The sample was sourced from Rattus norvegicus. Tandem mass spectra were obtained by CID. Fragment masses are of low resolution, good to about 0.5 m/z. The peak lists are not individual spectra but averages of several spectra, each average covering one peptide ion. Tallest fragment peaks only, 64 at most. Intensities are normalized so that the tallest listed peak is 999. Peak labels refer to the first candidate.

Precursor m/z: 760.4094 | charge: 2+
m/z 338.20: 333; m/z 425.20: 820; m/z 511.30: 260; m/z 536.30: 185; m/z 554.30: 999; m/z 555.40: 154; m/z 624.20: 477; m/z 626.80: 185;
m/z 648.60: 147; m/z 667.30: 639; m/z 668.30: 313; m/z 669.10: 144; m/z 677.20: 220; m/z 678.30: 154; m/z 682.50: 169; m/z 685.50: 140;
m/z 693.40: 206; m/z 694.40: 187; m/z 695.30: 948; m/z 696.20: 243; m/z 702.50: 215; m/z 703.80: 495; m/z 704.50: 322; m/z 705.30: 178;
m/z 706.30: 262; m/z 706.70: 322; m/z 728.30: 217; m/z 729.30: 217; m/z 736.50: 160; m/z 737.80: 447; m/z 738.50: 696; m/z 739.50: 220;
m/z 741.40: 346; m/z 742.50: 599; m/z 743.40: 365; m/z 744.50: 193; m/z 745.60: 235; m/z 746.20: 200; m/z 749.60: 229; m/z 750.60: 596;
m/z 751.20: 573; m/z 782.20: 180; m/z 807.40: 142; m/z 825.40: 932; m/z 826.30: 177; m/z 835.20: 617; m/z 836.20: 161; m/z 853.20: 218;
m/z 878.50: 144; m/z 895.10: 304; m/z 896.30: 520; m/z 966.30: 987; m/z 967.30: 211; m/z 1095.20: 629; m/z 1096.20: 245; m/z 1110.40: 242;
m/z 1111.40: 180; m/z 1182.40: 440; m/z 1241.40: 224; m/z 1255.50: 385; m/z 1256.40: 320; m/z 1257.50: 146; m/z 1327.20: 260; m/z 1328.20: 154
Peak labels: 338.20 y2 +YR; 425.20 y3 +S; 554.30 y4 +E; 667.30 y5 +L; 738.50 y6 +A; 825.40 y7 +S; 896.30 y8 +A; 703.80 y13++; 511.30 b5; 624.20 b6 +L; 695.30 b7 +A; 782.20 b8 +S; 966.30 b10 +AL; 1182.40 b12 +ES; 807.40 y7-H2O; 677.20 b7-H2O; 751.20 precursor-H2O++; 555.40 y4 isotope; 668.30 y5 isotope; 696.20 b7 isotope; 739.50 y6 isotope; 826.30 y7 isotope; 967.30 b10 isotope
Candidate: [Acetyl]-ALLNGLASALESYR
Conf.: near certain, 99%
Elemental formula: C67H110N18O22
Theoretical neutral mass: 1518.8042 Da